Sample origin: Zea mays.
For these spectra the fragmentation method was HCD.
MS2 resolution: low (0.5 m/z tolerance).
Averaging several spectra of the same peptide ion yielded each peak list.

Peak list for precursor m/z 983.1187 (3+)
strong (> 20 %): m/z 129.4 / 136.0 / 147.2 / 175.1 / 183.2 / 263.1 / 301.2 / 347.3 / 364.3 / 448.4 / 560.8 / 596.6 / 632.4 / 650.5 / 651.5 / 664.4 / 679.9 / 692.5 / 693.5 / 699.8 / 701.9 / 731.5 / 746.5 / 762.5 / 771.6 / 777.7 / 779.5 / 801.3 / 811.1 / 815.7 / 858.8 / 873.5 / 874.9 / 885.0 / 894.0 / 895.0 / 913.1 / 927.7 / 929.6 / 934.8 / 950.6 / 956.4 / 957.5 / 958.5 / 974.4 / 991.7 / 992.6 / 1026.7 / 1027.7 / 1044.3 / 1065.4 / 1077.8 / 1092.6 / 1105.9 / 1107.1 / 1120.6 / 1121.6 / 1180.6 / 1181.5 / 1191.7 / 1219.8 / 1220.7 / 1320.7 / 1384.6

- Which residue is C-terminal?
  K (lysine).

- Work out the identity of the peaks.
  147.2: y1 +K
347.3: y3 +SI
448.4: y4 +T
692.5: y6 +PF
779.5: y7 +S
950.6: y9 +GN
1065.4: y10 +D
1180.6: y11 +D
664.4: y12^2 +M(ox)
1384.6: y13 +G
957.5: b8
1120.6: b9 +Y
560.8: b9^2
1219.8: b10 +V
1320.7: b11 +T
811.1: b14^2 +ENG
1027.7: b18^2
762.5: y7-17
632.4: b5-18
1191.7: a10
136.0: imm(Y)
693.5: y6 iso1
958.5: b8 iso1
1121.6: b9 iso1
1181.5: y11 iso1
1220.7: b10 iso1

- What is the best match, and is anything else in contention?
  ERYNSPPIYVTENGM(ox)DDGNSPFTSIK
Chance of being right: 0.99
Close rivals: -

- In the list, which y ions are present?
  y1, y3, y4, y6, y7, y9, y10, y11, y12 and y13.